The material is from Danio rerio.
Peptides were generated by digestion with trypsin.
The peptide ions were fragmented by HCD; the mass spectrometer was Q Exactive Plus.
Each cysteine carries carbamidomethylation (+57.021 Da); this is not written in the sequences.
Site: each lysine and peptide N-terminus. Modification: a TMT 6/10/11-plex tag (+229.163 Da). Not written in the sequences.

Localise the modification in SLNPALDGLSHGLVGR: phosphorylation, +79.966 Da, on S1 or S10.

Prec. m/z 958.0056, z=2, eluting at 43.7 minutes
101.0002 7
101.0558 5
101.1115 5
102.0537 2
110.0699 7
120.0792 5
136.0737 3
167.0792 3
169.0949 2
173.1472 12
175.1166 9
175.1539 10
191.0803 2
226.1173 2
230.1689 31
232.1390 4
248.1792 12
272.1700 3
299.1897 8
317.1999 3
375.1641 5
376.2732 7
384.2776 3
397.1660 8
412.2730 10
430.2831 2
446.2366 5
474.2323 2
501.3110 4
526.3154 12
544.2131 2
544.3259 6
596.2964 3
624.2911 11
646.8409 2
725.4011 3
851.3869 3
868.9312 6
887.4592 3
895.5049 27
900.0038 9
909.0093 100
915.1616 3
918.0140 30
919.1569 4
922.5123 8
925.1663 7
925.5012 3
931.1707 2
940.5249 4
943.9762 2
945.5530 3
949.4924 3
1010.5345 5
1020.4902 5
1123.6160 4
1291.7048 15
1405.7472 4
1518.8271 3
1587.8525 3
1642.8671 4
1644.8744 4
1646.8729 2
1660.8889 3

Take b3 at 624.2911, y9 at 895.5049 and y13 at 1291.7048: this evidence fits S1 and not S10. The modification is placed on S1, which gives S[Phospho]LNPALDGLSHGLVGR.

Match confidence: 0.99
What each peak is:
- Imm-H, 110.0699
- int. PA, 169.0949
- y1, 175.1166
- intact tag, 230.1689
- y2, 232.1390
- b1, 397.1660
- b2-H3PO4, 412.2730
- y5, 501.3110
- b3-H3PO4, 526.3154
- a3, 596.2964
- b3, 624.2911
- y7, 725.4011
- b6-H2O, 887.4592
- y9, 895.5049
- parent-H3PO4^2+, 909.0093
- b7-H3PO4, 922.5123
- parent-NH3^2+, 949.4924
- y10, 1010.5345
- b7, 1020.4902
- y11, 1123.6160
- y13, 1291.7048
- y14, 1405.7472
- y15, 1518.8271